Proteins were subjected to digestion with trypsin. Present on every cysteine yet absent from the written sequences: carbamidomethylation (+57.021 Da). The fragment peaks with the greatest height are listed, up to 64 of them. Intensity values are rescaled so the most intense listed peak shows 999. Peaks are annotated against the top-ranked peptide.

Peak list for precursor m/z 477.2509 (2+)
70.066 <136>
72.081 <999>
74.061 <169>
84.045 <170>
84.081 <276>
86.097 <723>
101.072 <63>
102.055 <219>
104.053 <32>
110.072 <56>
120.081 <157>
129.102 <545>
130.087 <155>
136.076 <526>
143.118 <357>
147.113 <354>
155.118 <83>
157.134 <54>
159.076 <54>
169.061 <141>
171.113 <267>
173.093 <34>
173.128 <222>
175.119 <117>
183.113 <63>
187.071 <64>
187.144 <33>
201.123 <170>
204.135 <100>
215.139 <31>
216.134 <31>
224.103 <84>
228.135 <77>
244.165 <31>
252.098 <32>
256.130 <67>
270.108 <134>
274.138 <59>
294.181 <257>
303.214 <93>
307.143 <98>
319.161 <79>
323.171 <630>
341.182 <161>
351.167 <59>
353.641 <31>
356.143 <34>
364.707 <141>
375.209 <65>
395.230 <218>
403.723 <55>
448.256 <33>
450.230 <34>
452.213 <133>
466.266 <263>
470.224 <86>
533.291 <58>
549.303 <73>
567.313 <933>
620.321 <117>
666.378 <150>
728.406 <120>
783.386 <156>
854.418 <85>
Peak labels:
y1: 147.113
y2: 294.181
y3: 395.230
y4: 466.266
y5: 567.313
y6: 666.378
b2: 187.071
y1-H2O: 129.102
y1-NH3: 130.087
y4-H2O: 448.256
y5-H2O: 549.303
y7-H2O++: 375.209
y8-H2O++: 403.723
b2-H2O: 169.061
b3-H2O: 270.108
b5-H2O: 470.224
a1: 102.055
a2: 159.076
TAT-H2O internal: 256.130
TAT internal: 274.138
immonium V: 72.081
immonium T: 74.061
immonium E-H2O: 84.045
immonium K-NH3: 84.081
immonium F: 120.081
Sequences that fit:
1. EGTVTATFK (0.99)
Chemical formula: C42H68N10O15
Calculated mass: 952.4866 Da
Explained intensity: 52%
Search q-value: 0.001
Measured neutral mass: 952.487 Da
Residues whose order the peaks leave open: E1-G2